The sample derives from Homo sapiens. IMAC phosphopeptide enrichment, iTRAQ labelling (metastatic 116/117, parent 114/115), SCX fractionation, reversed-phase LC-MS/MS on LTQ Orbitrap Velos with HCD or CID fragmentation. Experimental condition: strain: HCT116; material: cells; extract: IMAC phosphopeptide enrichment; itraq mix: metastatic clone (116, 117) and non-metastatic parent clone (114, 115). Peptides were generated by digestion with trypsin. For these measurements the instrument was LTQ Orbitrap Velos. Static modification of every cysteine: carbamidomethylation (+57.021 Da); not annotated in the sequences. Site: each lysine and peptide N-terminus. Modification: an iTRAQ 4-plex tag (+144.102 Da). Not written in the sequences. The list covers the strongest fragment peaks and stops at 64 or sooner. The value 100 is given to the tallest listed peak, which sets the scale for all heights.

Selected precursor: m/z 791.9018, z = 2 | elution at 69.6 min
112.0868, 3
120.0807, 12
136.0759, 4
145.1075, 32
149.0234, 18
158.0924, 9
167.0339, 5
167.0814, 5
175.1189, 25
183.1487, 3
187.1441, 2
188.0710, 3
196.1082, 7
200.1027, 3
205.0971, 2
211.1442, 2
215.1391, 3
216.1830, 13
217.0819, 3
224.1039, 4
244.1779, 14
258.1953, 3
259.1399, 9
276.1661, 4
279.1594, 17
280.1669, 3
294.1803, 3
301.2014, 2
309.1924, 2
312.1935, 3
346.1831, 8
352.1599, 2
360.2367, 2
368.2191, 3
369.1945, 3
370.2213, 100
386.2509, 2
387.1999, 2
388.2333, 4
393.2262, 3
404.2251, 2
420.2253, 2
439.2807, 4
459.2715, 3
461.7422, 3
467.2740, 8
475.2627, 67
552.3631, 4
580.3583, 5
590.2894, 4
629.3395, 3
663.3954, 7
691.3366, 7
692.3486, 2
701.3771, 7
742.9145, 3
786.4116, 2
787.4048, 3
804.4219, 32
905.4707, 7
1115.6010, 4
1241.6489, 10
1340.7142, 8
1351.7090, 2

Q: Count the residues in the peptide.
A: Number of residues: 13.

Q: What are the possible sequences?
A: VGS[Phospho]PLTLTDAQTR
Chance of being right: 0.99

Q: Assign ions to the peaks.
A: 370.22 -> b3-98, 475.26 -> y4, 145.11 -> intact tag, 804.42 -> y7, 175.12 -> y1, 244.18 -> b1, 216.18 -> a1, 1241.65 -> y12-98, 158.09 -> y1-17, 259.14 -> y2-17, 467.27 -> b4-98, 905.47 -> y8, 691.34 -> y6, 580.36 -> b5-98, 590.29 -> y5, 276.17 -> y2, 1115.60 -> y10, 312.19 -> int. PLT, 215.14 -> int. LT, 200.10 -> int. AQ, 112.09 -> immonium R-17, 294.18 -> int. PLT-18, 183.15 -> int. PL-28, 742.91 -> parent-98^2, 217.08 -> int. TD, 786.41 -> y7-18, 692.35 -> y6+i, 211.14 -> int. PL, 404.23 -> y3, 301.20 -> b2, 387.20 -> y3-17, 187.14 -> int. LT-28

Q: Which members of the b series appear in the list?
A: b1 and b2.